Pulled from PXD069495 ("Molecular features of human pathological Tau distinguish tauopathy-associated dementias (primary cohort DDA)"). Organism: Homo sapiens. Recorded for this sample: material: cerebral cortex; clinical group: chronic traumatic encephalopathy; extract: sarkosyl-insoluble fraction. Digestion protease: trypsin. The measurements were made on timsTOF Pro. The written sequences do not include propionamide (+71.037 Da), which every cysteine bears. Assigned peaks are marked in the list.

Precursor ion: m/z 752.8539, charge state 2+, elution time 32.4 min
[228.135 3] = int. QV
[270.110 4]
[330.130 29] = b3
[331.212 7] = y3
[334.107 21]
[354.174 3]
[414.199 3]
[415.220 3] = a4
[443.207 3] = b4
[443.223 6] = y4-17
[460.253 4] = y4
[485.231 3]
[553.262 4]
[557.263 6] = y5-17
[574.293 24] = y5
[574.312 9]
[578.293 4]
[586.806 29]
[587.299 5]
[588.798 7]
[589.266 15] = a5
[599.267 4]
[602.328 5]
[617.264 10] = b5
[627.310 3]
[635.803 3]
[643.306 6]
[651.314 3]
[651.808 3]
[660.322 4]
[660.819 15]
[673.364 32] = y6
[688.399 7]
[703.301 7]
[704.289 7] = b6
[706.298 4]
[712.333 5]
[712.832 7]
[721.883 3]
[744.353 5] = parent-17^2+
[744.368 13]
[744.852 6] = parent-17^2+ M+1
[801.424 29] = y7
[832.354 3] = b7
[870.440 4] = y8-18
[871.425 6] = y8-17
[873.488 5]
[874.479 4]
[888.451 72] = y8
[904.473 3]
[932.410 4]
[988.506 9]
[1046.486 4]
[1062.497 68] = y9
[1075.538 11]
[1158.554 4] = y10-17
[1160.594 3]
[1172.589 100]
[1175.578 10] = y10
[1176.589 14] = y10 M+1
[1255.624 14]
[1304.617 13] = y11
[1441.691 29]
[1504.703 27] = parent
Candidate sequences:
1) AEELCSQVNEGVR 0.99
Modifications: only the fixed ones
Chemical formula: C60H101N19O24S
Monoisotopic mass: 1503.6988 Da
Precursor error: -3.7 ppm
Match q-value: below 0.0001
Precursor neutral mass: 1503.693 Da
Probably co-isolated: DAM(ox)PSDANLNSINK [z=2] - b3 334.107, y6 688.399, y9 988.506, y10 1075.538, y11 1172.589